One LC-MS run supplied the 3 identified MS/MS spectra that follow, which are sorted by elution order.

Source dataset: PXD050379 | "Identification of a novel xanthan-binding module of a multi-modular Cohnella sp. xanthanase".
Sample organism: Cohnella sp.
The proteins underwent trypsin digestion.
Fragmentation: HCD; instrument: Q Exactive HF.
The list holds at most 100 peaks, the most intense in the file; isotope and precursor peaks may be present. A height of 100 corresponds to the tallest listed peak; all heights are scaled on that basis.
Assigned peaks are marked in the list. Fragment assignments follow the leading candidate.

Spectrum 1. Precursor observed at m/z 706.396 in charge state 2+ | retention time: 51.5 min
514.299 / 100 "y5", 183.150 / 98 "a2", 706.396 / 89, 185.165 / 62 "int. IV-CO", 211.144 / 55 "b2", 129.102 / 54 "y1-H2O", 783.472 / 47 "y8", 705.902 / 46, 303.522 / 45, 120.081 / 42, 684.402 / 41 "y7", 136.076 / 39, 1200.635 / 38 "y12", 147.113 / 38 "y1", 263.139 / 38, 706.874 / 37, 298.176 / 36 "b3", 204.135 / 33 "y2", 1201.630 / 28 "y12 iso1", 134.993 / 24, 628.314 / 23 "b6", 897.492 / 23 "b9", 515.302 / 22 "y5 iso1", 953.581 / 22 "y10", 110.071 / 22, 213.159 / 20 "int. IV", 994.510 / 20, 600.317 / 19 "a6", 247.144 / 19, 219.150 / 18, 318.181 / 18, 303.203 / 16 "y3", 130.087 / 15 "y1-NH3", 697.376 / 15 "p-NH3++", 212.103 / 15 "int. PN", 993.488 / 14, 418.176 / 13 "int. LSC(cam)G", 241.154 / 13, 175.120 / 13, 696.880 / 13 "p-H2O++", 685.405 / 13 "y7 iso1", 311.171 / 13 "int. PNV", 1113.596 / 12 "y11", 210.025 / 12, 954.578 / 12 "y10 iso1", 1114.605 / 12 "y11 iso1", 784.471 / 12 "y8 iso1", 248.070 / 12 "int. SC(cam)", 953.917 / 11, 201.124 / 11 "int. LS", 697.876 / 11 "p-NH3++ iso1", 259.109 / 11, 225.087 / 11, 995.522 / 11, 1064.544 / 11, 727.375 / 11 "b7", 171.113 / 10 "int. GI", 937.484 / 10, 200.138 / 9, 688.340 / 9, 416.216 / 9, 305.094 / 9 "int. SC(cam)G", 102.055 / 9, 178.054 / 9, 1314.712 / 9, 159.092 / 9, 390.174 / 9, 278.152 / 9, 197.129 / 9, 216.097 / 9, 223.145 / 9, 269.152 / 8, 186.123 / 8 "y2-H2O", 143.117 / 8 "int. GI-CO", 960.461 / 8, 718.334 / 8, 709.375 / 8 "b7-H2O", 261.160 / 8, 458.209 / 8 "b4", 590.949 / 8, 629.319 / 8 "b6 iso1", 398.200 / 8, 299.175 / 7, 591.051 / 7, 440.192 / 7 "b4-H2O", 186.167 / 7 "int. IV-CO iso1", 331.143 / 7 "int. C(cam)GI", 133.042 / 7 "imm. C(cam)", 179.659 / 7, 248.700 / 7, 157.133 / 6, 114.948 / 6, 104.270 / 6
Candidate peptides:
  PLSC(cam)GIVGLPNVGK at M+1 | 0.99
Calculated monoisotopic mass: 1409.7701 Da
Bond coverage: 9 of 13
Source protein: Ribosome-binding ATPase YchF (ychF, A0ABT6TU18)

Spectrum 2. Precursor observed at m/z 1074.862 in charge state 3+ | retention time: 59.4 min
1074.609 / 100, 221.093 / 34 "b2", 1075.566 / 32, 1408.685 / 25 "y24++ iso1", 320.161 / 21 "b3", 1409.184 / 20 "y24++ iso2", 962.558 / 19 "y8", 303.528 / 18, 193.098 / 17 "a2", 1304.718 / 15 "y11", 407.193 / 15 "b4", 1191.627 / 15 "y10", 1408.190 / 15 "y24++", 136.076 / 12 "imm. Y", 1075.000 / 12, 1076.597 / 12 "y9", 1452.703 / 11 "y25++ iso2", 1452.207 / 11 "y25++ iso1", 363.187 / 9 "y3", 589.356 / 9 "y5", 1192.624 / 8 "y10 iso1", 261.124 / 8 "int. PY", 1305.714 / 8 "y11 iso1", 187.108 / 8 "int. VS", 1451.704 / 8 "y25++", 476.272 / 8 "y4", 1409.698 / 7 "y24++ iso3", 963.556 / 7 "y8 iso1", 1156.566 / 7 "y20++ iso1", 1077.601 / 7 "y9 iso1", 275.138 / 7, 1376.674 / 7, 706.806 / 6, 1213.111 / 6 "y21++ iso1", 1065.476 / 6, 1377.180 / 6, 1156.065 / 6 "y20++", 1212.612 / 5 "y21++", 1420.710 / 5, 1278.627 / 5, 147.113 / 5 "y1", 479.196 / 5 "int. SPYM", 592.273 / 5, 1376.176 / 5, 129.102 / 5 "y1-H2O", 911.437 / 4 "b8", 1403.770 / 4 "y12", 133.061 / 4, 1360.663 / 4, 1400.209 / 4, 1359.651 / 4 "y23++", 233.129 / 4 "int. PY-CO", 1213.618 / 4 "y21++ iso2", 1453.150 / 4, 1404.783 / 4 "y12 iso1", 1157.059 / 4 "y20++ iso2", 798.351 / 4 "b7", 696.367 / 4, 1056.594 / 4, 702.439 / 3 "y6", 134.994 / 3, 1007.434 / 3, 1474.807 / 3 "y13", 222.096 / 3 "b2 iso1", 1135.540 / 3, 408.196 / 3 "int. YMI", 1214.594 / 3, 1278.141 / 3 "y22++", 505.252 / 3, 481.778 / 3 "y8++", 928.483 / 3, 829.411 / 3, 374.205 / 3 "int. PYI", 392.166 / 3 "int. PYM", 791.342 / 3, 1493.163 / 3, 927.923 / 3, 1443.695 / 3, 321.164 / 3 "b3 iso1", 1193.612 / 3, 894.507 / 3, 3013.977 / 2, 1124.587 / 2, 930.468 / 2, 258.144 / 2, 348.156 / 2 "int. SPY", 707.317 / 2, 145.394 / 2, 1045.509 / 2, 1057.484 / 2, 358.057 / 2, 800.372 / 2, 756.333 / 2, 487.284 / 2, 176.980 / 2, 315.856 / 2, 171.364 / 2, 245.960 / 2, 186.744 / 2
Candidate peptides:
  GYVSPYMITDTDKM(ox)EAVLDNPYILITDK at M+1 | 0.99
Calculated monoisotopic mass: 3220.5560 Da
Bond coverage: 18 of 27
Source protein: Chaperonin GroEL (groL, A0ABT6TC91)

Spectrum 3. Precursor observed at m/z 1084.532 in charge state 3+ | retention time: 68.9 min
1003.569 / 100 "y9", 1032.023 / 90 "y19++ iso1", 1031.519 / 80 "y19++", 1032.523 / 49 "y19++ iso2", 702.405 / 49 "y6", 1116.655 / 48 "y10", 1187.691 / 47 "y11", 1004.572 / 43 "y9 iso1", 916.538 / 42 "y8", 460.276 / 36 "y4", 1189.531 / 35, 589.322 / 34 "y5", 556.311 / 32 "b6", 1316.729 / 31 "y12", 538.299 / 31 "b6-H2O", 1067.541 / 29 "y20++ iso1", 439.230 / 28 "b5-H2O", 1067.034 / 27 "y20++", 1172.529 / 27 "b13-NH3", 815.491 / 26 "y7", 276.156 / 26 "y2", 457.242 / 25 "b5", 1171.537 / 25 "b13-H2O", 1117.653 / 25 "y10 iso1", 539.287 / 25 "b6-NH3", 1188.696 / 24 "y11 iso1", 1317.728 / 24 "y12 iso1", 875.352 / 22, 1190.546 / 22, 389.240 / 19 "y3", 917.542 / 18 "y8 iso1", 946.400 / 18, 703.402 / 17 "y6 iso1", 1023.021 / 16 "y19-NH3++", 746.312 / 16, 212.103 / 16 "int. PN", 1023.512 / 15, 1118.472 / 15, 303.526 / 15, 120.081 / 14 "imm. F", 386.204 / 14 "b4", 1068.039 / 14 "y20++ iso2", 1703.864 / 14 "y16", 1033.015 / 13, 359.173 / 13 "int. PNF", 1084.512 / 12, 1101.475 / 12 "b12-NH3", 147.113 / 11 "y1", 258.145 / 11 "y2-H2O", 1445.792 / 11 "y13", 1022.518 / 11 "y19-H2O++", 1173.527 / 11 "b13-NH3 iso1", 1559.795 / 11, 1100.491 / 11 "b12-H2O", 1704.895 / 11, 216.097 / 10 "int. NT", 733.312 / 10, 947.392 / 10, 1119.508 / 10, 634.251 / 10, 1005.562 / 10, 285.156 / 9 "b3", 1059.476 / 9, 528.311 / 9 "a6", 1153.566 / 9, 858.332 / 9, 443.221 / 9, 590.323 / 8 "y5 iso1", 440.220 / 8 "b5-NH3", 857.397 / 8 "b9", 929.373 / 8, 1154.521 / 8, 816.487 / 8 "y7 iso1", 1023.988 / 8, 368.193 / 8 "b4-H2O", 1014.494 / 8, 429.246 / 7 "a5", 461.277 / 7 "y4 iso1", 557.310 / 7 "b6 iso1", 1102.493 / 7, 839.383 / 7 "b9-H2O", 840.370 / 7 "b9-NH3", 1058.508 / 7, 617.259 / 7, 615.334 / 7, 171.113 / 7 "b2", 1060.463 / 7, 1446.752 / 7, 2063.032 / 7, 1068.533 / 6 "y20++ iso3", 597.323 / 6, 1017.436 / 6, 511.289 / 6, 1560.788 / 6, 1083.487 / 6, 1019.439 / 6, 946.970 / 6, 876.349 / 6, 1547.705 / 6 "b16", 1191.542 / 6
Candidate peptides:
  GLNTAVGDEGGFAPNFGSNEEALSTIIEAIEK at M+1 | 0.99
Calculated monoisotopic mass: 3249.5677 Da
Bond coverage: 22 of 31
Source protein: Enolase (eno, A0ABT6TPL8)